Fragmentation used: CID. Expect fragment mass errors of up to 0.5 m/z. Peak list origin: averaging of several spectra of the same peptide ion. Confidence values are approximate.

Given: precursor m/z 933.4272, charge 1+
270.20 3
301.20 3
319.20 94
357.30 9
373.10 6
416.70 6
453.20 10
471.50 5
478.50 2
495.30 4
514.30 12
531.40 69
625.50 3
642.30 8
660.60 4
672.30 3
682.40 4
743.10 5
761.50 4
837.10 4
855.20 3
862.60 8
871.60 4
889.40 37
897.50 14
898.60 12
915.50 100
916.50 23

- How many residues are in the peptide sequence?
  It contains 9 residues.

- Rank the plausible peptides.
  ATTEPDGSR
Confidence in the match: firm

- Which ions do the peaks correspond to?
  319.20 → y(3) +GSR
531.40 → y(5) +PD
761.50 → y(7) +TE
862.60 → y(8) +T
514.30 → y(5)-NH3
642.30 → y(6)-H2O
915.50 → prec-H2O

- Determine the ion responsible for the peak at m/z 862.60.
  It is y(8) at m/z 862.60: the last 8 residues (TTEPDGSR), charge 1+.